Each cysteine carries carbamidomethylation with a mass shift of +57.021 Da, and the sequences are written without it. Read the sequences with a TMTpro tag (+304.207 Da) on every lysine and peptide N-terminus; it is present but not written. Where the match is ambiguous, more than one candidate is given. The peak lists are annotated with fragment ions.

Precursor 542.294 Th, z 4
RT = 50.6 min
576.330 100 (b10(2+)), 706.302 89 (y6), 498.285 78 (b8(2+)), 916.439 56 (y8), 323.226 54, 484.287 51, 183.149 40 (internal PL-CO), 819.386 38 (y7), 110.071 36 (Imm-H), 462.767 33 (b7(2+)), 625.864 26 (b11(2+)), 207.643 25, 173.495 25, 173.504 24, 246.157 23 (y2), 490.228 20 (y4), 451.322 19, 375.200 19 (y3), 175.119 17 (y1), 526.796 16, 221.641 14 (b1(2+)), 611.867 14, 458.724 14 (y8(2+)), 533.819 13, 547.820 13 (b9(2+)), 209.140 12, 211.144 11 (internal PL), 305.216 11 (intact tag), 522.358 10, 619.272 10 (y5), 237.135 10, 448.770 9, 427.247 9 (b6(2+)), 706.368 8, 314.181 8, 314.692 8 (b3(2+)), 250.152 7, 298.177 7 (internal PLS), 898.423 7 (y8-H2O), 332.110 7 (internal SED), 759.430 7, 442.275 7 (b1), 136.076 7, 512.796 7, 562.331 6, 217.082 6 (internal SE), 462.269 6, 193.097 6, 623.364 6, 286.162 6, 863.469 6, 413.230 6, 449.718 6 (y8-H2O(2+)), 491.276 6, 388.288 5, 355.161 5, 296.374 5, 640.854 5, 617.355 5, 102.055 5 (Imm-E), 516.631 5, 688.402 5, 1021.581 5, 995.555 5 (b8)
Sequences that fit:
* HVSPAGAAVGVPLSEDEAR (0.99)
Modified residues: only the fixed ones
Intensity explained: 63%
Backbone bonds with an ion: 15 of 18
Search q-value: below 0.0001
From protein: Bifunctional purine biosynthesis protein ATIC (Atic, Q9CWJ9)
Residues: 267-285
Neutral mass: 2165.147 Da
Stretches of unproven order: V2-S3, P4-G6

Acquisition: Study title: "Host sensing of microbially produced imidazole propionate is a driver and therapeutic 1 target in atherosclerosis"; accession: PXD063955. Organism of origin: Mus musculus. Peptides were produced with trypsin as the protease. Fragmentation was carried out by HCD, with Orbitrap Fusion as the instrument.